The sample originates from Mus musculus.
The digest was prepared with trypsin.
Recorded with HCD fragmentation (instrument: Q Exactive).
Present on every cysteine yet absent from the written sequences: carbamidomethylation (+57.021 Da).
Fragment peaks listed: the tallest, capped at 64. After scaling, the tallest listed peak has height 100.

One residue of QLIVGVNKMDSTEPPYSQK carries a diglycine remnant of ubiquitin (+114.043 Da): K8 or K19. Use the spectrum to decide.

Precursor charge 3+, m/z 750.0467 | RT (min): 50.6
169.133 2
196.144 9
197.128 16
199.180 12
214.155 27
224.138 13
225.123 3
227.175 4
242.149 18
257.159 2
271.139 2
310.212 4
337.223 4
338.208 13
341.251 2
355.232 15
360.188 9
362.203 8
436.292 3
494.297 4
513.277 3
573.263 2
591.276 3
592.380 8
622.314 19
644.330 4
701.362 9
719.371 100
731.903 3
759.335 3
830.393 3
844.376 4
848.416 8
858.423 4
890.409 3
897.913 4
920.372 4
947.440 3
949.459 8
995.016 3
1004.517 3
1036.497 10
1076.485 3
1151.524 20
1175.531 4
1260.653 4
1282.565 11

The modified residue is K8: QLIVGVNK[GG]MDSTEPPYSQK. There is a fit between y(5) at 622.314, y(6) at 719.371 and y(10) at 1151.524 and K8, and none between y(5) at 622.314, y(6) at 719.371 and y(10) at 1151.524 and K19.

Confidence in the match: 99%
What each peak is:
- 199.180: int LI-CO
- 214.155: a(2)
- 224.138: b(2)-H2O
- 225.123: b(2)-NH3
- 227.175: int LI
- 242.149: b(2)
- 257.159: y(2)-H2O
- 271.139: int GVN
- 337.223: b(3)-H2O
- 338.208: b(3)-NH3
- 355.232: b(3)
- 360.188: y(6)++
- 362.203: y(3)
- 436.292: b(4)-H2O
- 494.297: b(5)-NH3
- 513.277: int GVNK[GG]
- 573.263: int PPYSQ
- 592.380: b(6)-H2O
- 622.314: y(5)
- 701.362: y(6)-H2O
- 719.371: y(6)
- 830.393: y(7)-H2O
- 848.416: y(7)
- 897.913: y(15)++
- 947.440: y(16)++
- 949.459: y(8)
- 1036.497: y(9)
- 1151.524: y(10)
- 1282.565: y(11)